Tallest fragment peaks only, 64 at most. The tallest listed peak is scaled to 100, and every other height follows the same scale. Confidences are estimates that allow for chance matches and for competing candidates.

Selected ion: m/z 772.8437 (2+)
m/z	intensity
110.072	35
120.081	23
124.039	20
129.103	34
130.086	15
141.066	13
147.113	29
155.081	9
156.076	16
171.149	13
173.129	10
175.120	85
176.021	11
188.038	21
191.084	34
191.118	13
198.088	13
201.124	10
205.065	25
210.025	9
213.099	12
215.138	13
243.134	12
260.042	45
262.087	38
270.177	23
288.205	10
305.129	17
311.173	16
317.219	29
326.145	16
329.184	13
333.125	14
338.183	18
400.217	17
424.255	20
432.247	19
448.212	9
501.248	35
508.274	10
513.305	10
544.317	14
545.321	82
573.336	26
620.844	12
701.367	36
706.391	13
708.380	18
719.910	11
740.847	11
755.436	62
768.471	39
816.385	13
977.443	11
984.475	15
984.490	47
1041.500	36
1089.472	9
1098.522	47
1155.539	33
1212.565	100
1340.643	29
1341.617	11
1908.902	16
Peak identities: 141.066 [b2-CH4SO]; 175.120 [y1]; 198.088 [b3-CH4SO]; 205.065 [b2]; 262.087 [b3]; 305.129 [a4]; 326.145 [b5-CH4SO]; 333.125 [b4]; 338.183 [y2]; 501.248 [y3]; 701.367 [y5]; 740.847 [precursor-CH4SO^2]; 816.385 [y6]; 984.475 [y8]; 1041.500 [y9]; 1098.522 [y10]; 1155.539 [y11]; 1212.565 [y12]; 1340.643 [y14]
Shortlist:
1. GM[Oxidation]GAGGGGPADTVYYR | 99%
Modifications: oxidation on M2
Calculated mass: 1543.6725 Da
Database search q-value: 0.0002
Organism: Streptomyces rimosus
Measured neutral mass: 1543.673 Da
Order not shown by the fragments: G1-M2, P9-A10, T12-V13

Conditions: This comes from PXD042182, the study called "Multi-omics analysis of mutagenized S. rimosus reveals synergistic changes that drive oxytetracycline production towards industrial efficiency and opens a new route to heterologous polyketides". Material from Streptomyces rimosus subsp. rimosus was analysed. Recorded for this sample: material: cells. Enzymatic digestion was performed using trypsin. The mass spectrometer was Q Exactive HF. Note that fragments of known charge are reported as if singly charged.